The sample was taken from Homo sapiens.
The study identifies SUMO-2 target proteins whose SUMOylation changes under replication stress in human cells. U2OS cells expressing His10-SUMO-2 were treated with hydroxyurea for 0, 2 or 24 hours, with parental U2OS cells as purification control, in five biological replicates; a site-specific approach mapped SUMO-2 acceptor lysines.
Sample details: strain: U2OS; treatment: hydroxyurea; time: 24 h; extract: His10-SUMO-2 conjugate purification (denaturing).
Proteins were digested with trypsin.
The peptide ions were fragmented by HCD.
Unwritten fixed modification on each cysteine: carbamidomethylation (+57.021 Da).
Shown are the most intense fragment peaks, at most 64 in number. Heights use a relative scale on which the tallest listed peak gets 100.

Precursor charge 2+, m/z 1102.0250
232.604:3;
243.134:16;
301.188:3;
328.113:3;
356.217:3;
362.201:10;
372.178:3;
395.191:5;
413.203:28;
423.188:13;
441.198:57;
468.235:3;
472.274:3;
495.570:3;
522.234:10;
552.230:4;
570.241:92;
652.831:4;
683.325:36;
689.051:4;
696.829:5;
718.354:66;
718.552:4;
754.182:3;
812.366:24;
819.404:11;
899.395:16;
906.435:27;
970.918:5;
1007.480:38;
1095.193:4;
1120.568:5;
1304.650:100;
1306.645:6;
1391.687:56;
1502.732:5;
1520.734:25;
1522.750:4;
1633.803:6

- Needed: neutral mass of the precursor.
  A neutral mass of 2202.035 Da follows from (m/z − 1.00728) × 2.

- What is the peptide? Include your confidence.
  [Gln->pyro-Glu]-QDTLELESPSLTSTPVCSQK (0.99)

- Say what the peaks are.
  1304.650: y12, 570.241: b5, 718.354: y6, 441.198: b4, 1391.687: y13, 1007.480: y9, 683.325: b6, 413.203: a4, 906.435: y8, 1520.734: y14, 812.366: b7, 899.395: b8, 243.134: internal-LE, 423.188: b4-H2O, 819.404: y7, 522.234: y4, 362.201: y3, 1633.803: y15, 1120.568: y10, 652.831: y12^2, 552.230: b5-H2O, 372.178: internal-ELE, 328.113: b3, 356.217: internal-LEL